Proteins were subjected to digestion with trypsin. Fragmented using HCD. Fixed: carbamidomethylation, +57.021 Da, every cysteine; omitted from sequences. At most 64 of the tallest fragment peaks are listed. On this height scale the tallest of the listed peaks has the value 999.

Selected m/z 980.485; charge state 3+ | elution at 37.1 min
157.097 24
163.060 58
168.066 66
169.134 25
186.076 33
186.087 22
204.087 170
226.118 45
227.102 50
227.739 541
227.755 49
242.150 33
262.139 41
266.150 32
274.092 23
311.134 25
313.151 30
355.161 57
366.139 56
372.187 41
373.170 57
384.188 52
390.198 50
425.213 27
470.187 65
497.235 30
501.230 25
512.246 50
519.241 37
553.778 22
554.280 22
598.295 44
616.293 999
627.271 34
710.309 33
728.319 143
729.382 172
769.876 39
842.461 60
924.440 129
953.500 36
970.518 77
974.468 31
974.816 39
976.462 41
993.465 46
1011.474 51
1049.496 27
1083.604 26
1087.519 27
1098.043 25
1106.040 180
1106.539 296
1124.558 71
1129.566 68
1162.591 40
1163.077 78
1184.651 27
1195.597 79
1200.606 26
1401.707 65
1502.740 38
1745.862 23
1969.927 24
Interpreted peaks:
ion	m/z
y2 +DK	262.14
y3 +Q	390.20
y4 +E	519.24
y5 +P	616.29
y6 +L	729.38
y7 +L	842.46
y8 +Q	970.52
y9 +I	1083.60
y10 +T	1184.65
y12 +GC	1401.71
y13 +T	1502.74
b3 +SPQ	313.15
b4 +A	384.19
b5 +Q	512.25
b6 +D	627.27
b7 +T	728.32
b9 +PV	924.44
b10 +S	1011.47
b11 +I	1124.56
b12 +A	1195.60
b20	1969.93
y3-H2O	372.19
y3-NH3	373.17
y4-H2O	501.23
y8-NH3	953.50
b7-H2O	710.31
b10-H2O	993.47
b11-H2O	1106.54
a2	157.10
parent-NH3^3	974.82
internal GQ	186.09
internal PQ	226.12
internal PE	227.10
internal IQ	242.15
internal PEQ	355.16
internal PQAQ	425.21
internal PEQD	470.19
Ranked matches:
1. SPQAQDTPVSIAGGQTGCTIQLLPEQDK (0.99)
Modified residues: only the fixed ones
Molecular formula: C123H203N35O46S
Theoretical neutral mass: 2938.4342 Da
Bond coverage: 20 of 27
Measured neutral mass: 2938.433 Da
Order not shown by the fragments: S1-Q3, P8-V9, G13-Q15, G17-C18, D27-K28